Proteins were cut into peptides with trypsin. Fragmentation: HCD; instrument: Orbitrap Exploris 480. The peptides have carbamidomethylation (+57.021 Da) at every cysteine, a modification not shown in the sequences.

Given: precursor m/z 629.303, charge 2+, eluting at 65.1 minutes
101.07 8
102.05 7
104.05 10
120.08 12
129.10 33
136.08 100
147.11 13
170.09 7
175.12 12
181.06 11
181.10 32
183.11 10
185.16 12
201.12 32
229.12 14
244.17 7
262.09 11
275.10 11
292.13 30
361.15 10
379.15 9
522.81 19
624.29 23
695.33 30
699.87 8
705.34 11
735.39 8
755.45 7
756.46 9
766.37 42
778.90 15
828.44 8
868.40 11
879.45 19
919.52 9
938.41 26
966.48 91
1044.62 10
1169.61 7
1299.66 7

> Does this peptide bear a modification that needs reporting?
The answer is no.

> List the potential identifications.
YQSLAAGFMNR
Posterior probability: 0.99
Other candidates: none

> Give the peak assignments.
101.07 = immonium Q, 104.05 = immonium M, 120.08 = immonium F, 136.08 = immonium Y, 175.12 = y1, 183.11 = internal SL-H2O, 201.12 = internal SL, 275.10 = b2-NH3, 292.13 = b2, 361.15 = b3-H2O, 624.29 = y5, 695.33 = y6, 766.37 = y7, 879.45 = y8, 966.48 = y9

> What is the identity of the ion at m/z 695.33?
It is y6 at m/z 695.33: the last 6 residues (AGFMNR), charge 1+.

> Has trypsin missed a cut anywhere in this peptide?
No, none.